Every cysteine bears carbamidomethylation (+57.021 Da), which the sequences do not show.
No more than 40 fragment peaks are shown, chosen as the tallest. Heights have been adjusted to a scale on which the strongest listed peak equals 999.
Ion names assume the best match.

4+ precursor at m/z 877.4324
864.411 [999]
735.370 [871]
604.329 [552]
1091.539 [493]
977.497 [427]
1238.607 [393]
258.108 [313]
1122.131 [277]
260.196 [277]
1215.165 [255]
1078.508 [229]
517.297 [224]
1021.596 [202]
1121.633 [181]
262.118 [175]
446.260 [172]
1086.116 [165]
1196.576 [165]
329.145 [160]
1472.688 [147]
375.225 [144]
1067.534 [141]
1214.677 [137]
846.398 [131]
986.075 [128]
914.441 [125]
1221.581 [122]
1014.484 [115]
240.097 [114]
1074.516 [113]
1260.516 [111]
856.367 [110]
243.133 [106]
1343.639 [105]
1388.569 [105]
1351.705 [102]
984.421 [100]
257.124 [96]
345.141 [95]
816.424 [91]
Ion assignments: [(260.196, "y2 +IK"), (375.225, "y3 +D"), (446.260, "y4 +A"), (517.297, "y5 +A"), (604.329, "y6 +S"), (735.370, "y7 +M"), (864.411, "y8 +E"), (977.497, "y9 +L"), (1091.539, "y10 +N"), (1238.607, "y11 +F"), (1067.534, "b10"), (1196.576, "b11 +E"), (1343.639, "b12 +F"), (1472.688, "b13 +E"), (914.441, "b16++ +QQV"), (1078.508, "b19++ +AQE"), (846.398, "y8-H2O"), (1074.516, "y10-NH3"), (1221.581, "y11-NH3"), (240.097, "internal QE-H2O"), (243.133, "internal EL"), (257.124, "internal QQ"), (258.108, "internal QE"), (262.118, "internal FN"), (329.145, "internal QEA"), (345.141, "internal SAAD")]
Ranked matches:
1. IVKPEGQEADEFEQQVAQELFNLEMSAADIK: very high
Elemental formula: C153H240N38O54S
Precursor mass error: +2.3 ppm
Matched intensity: 77%
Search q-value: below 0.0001
Source protein: 40S ribosomal protein S7 (Esi_0055_0017, D7G463)
Neutral mass: 3505.700 Da
Order not fixed by the main ion series: I1-D10, Q14-V16, A17-E19, I30-K31

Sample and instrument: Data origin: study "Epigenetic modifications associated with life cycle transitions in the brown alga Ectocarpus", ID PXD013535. Origin (species): Ectocarpus siliculosus. Sample conditions: strain: Ec32; material: histones from isolated nuclei; extract: acid-extracted histones, SDS-PAGE gel band, protease digest. The protease here was trypsin. Note that the data were acquired on Q Exactive HF-X with HCD fragmentation.